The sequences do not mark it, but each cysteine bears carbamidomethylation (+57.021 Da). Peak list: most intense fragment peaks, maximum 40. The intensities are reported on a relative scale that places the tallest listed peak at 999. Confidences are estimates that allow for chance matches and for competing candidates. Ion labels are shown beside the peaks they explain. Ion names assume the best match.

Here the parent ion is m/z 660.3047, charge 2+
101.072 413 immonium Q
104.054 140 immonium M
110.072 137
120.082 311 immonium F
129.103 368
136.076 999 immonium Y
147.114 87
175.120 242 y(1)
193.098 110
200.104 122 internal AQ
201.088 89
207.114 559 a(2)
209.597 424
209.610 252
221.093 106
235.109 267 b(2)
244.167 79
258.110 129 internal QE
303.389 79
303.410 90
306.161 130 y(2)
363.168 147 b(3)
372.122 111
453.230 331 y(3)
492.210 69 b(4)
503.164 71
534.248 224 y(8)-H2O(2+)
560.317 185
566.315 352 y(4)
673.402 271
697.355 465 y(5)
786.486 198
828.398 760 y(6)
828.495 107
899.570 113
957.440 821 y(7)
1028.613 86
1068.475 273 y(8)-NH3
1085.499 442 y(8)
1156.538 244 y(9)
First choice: YAQEMMLFMR, 99%
Calculated mass: 1318.5872 Da | Observed mass: 1318.595 Da | Residues whose order the peaks leave open: none

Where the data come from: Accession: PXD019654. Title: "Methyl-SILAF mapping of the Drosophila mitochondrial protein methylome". The sample material stems from Drosophila melanogaster. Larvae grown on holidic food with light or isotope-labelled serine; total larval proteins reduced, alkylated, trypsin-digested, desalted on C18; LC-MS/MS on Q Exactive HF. Peptides were generated by digestion with trypsin. The data were collected using HCD fragmentation.